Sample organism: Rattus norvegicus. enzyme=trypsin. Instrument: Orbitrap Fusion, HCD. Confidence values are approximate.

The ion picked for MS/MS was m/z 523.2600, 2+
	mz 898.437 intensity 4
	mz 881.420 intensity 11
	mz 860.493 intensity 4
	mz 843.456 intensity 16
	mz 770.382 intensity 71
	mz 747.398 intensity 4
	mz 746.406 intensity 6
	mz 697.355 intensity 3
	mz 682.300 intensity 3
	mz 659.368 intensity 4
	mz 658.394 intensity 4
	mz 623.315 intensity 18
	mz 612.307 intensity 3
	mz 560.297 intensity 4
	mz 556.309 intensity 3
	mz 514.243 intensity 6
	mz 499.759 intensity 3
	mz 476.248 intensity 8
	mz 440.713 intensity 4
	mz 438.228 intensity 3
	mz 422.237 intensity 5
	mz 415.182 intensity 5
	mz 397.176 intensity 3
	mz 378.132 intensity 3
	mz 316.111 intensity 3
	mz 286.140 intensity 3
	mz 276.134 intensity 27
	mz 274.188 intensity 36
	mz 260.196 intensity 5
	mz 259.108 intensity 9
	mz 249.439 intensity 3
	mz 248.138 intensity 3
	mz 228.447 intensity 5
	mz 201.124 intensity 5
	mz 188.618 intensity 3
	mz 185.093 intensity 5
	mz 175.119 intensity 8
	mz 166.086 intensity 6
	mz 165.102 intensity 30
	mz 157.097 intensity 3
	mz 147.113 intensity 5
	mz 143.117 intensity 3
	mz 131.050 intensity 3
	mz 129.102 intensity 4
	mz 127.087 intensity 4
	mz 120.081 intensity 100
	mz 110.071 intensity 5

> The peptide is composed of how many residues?
It contains 8 residues.

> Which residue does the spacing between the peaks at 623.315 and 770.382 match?
Gap 147.067: phenylalanine (F), residue mass 147.068.

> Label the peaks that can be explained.
  175.119 y1 +R
  274.188 y2 +V
  476.248 y4 +SD
  623.315 y5 +F
  770.382 y6 +F
  898.437 y7 +Q
  276.134 b2 +FQ
  881.420 y7-NH3
  440.713 y7-H2O^2+
  259.108 b2-NH3
  248.138 a2
  120.081 Imm-F

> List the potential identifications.
FQFFSDVR (high, 99%)

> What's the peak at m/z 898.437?
The ion y7 accounts for m/z 898.437: the last 7 residues (QFFSDVR), charge 1+.

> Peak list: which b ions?
b2.

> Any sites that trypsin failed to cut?
None present.

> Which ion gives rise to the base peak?
It is Imm-F at m/z 120.081: the immonium ion of phenylalanine.